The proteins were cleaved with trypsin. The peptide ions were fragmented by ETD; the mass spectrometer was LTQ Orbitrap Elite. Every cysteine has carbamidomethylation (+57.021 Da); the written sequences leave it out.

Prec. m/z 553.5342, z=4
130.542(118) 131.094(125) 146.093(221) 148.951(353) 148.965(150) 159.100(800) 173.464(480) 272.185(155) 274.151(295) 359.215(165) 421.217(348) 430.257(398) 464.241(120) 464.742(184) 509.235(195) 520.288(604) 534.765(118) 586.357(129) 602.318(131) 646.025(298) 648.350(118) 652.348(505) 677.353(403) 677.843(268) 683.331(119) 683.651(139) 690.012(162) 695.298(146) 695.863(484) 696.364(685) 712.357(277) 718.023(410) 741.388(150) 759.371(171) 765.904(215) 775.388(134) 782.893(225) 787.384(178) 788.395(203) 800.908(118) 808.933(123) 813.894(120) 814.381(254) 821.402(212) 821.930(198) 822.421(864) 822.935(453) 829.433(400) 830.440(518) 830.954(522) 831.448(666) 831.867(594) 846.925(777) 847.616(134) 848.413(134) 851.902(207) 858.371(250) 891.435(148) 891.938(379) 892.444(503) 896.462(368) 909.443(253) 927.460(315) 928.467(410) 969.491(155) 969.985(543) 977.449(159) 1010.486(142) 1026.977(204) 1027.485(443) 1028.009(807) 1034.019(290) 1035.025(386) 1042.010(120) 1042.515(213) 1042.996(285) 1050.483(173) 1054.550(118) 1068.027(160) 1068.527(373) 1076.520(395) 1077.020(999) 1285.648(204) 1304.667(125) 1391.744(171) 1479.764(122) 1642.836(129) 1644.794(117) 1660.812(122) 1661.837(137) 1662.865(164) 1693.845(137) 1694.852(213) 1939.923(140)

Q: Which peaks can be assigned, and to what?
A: 159.100 z1 | 272.185 z2 | 359.215 z3 | 430.257 z4 | 586.357 z5 | 927.460 z8 | 464.241 z8^2 | 652.348 z11^2 | 695.863 z12^2 | 782.893 z14^2 | 846.925 z15^2 | 896.462 z16^2 | 969.985 z17^2 | 1034.019 z18^2 | 146.093 c1 | 274.151 c2 | 421.217 c3 | 520.288 c4 | 648.350 c5 | 822.421 c7 | 909.443 c8 | 1010.486 c9 | 1285.648 c11 | 813.894 c14^2 | 891.938 c15^2 | 1693.845 z15+H | 821.402 c7-H | 696.364 z12^2 13C | 892.444 c15^2 13C | 1694.852 z15+H 13C

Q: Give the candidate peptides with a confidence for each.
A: QQFVQSSSTFKDPERASLR, probability 0.99